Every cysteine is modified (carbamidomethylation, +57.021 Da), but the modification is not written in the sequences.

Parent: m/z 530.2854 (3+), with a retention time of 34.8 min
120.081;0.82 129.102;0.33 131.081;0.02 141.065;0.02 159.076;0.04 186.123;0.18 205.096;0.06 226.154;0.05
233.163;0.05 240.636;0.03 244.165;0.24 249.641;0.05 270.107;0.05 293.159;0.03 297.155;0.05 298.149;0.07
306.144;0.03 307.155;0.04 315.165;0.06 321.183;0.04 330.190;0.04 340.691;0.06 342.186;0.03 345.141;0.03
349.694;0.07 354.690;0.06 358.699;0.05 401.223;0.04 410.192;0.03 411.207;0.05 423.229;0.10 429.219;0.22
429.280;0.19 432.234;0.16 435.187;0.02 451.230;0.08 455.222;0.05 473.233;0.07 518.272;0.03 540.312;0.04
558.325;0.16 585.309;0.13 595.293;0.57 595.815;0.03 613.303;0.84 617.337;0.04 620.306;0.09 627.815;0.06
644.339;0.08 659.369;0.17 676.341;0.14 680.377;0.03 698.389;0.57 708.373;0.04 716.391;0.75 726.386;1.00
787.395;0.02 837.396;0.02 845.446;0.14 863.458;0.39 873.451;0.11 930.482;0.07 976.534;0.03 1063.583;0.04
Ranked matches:
1. RANSPSLFGTEGKPK (99%)
PTMs: none | Monoisotopic mass: 1587.8369 Da | Precursor mass error: -1.6 ppm | Share of listed intensity explained: 88% | Protein match: SH3 domain-containing kinase-binding protein 1 (SH3KBP1, Q96B97) | Species: Homo sapiens | Precursor neutral mass: 1587.834 Da
Labelled peaks:
* 120.081 = imm. F
* 129.102 = y1-H2O
* 131.081 = int. GT-CO
* 141.065 = int. GT-H2O
* 159.076 = int. GT
* 186.123 = int. GK
* 205.096 = int. FG
* 226.154 = y2-H2O
* 244.165 = y2
* 297.155 = int. EGK-H2O
* 298.149 = b6-H2O++
* 306.144 = int. FGT
* 307.155 = b6++
* 315.165 = int. EGK
* 321.183 = y6-H2O++
* 330.190 = y6++
* 342.186 = b3
* 345.141 = int. GTEG
* 349.694 = y7-H2O++
* 354.690 = b7-H2O++
* 358.699 = y7++
* 401.223 = a4
* 411.207 = b4-H2O
* 423.229 = y8-H2O++
* 429.219 = b4
* 429.280 = y4
* 432.234 = y8++
* 435.187 = int. FGTE
* 540.312 = y5-H2O
* 558.325 = y5
* 585.309 = a6
* 595.293 = b6-H2O
* 613.303 = b6
* 659.369 = y6
* 698.389 = a7
* 708.373 = b7-H2O
* 716.391 = y7
* 726.386 = b7
* 845.446 = y8-H2O
* 863.458 = y8
* 873.451 = b8
* 930.482 = b9
* 976.534 = y9
* 1063.583 = y10

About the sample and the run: The sample under study is from Homo sapiens. Fragmented using HCD.